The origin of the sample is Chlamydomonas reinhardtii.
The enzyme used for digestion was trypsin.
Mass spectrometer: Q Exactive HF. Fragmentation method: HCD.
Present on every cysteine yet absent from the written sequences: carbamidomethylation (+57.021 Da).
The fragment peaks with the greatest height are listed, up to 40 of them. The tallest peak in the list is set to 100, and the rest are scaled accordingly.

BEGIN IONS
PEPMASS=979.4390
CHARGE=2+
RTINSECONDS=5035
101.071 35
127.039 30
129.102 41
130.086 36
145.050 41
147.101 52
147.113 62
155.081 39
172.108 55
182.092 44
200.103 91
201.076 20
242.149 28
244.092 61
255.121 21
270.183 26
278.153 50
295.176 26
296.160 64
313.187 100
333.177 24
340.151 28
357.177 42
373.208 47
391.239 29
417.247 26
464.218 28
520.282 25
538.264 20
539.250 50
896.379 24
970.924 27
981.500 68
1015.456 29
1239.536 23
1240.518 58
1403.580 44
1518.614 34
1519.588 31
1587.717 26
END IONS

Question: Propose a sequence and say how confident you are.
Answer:
- QALQDYSQQCTDELMK, 99%

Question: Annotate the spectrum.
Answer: 147.11 [y(1)]; 278.15 [y(2)]; 391.24 [y(3)]; 520.28 [y(4)]; 896.38 [y(7)]; 1239.54 [y(10)]; 200.10 [b(2)]; 313.19 [b(3)]; 129.10 [y(1)-H2O]; 130.09 [y(1)-NH3]; 182.09 [b(2)-H2O]; 295.18 [b(3)-H2O]; 296.16 [b(3)-NH3]; 538.26 [b(5)-H2O]; 539.25 [b(5)-NH3]; 101.07 [a(1)]; 172.11 [a(2)]; 970.92 [p-NH3²⁺]; 242.15 [LQ internal]; 244.09 [QD internal]; 357.18 [LQD internal]

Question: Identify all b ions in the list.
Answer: b2 and b3.